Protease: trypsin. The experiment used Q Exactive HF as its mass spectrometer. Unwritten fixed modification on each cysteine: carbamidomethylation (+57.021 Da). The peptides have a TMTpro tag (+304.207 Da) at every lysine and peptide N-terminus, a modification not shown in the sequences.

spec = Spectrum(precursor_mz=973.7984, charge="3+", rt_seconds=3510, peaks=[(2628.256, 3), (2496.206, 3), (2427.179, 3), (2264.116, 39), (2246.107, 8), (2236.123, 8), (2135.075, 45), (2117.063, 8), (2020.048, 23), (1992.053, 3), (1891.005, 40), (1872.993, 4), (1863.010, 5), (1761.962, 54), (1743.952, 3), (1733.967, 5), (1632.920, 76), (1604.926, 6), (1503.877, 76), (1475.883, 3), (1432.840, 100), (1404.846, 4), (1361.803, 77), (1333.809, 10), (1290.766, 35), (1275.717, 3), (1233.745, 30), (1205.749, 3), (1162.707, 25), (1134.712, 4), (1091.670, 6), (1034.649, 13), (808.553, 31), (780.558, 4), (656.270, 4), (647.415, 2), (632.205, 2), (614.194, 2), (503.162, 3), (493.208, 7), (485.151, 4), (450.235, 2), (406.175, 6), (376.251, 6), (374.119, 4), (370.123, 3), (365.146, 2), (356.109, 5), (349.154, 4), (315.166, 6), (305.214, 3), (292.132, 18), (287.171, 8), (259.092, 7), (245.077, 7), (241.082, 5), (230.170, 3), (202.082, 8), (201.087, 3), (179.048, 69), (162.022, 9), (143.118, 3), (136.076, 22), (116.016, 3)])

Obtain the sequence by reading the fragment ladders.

A precursor at m/z 973.7984 with charge 3+ means a neutral mass of 2918.373 Da.

y series, C-terminal end first, starting from the mass of water plus a proton (19.018):
y1 179.048: +160.030 = C(+57.02)
y2 292.132: +113.084 = L/I
y3 349.154: +57.022 = G
y4 406.175: +57.021 = G
y5 493.208: +87.033 = S
y6 656.270: +163.062 = Y
From the last y ion to the whole peptide (MH+): 2263.11 = an unread stretch

From a start of one proton (1.007), the b ions read from the N-terminal end:
b1 376.251: +375.244 = A with the terminal +304.21
b2 808.553: +432.302 = K(+304.21)
b4 1034.649: +226.096 = possibly E + P
b5 1091.670: +57.021 = G
b6 1162.707: +71.037 = A
b7 1233.745: +71.038 = A
b8 1290.766: +57.021 = G
b9 1361.803: +71.037 = A
b10 1432.840: +71.037 = A
b11 1503.877: +71.037 = A
b12 1632.920: +129.043 = E
b13 1761.962: +129.042 = E
b14 1891.005: +129.043 = E
b15 2020.048: +129.043 = E
b16 2135.075: +115.027 = D
b17 2264.116: +129.041 = E
b18 2427.179: +163.063 = Y
b(n) 2628.256: +201.077 = possibly N + S
From the final b ion to the whole peptide (MH+ minus water): 273.11 = possibly C(+57.02) + L/I, or S + W

These singly charged ions give only part of the sequence: AK<226.096>GAAGAAAEEEEDEYSGGLC. Mass does not tell L from I, so L stands for either.

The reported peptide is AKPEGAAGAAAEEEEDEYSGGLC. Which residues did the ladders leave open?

Gap 226.096 -> PE (226.095)
Peptide mass: 2918.374 Da (calculated).

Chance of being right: 0.99
Peaks accounted for: y1 at 179.048, y2 at 292.132, y3 at 349.154, y4 at 406.175, y5 at 493.208, y6 at 656.270, b1 at 376.251, b2 at 808.553, b4 at 1034.649, b5 at 1091.670, b6 at 1162.707, b7 at 1233.745, b8 at 1290.766, b9 at 1361.803, b10 at 1432.840, b11 at 1503.877, b12 at 1632.920, b13 at 1761.962, b14 at 1891.005, b15 at 2020.048, b16 at 2135.075, b17 at 2264.116, b18 at 2427.179, b21 at 2628.256, b13-H2O at 1743.952, b14-H2O at 1872.993, b16-H2O at 2117.063, b17-H2O at 2246.107, b19-H2O at 2496.206, a2 at 780.558, a6 at 1134.712, a7 at 1205.749, a9 at 1333.809, a10 at 1404.846, a11 at 1475.883, a12 at 1604.926, a13 at 1733.967, a14 at 1863.010, a15 at 1992.053, a17 at 2236.123, internal AE at 201.087, internal SGG at 202.082, internal EE-H2O at 241.082, internal ED at 245.077, internal EE at 259.092, internal SGGL at 315.166, internal EED-H2O at 356.109, internal YSGG at 365.146, internal EED at 374.119, internal EEED at 503.162, Imm-Y at 136.076, tag ion at 305.214